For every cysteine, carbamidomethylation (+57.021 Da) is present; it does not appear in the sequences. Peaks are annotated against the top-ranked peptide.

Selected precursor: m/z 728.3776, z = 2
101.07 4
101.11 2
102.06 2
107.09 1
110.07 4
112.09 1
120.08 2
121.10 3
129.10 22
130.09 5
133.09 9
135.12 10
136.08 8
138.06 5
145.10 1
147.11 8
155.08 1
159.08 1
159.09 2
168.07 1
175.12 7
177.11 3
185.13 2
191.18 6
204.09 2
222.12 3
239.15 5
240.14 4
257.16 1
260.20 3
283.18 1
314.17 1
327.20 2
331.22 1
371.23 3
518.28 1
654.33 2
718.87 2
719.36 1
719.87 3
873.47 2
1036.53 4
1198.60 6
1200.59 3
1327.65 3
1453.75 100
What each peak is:
101.07 immonium Q
101.11 a1
102.06 immonium E
129.10 y1-H2O
130.09 y1-NH3
136.08 immonium Y
147.11 y1
239.15 b2-H2O
240.14 b2-NH3
257.16 b2
260.20 y2
371.23 y3-H2O
518.28 y4
719.87 p-NH3(2+)
873.47 y7
1036.53 y8
1327.65 y10
Matches:
- KQYYNQIQ(deam)ELK	80%
- KQYYN(deam)QIQELK	10%
- KQYYNQ(deam)IQELK	10%
Same sequence; the site is what is uncertain.

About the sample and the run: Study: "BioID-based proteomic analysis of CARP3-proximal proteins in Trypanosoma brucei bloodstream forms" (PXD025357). Sampled organism(s): Trypanosoma brucei. Sample details: material: cells; time: bloodstream form. The protease here was trypsin. MS/MS acquired on Q Exactive. Fragment peaks have been charge-reduced to 1+ wherever their charge could be determined.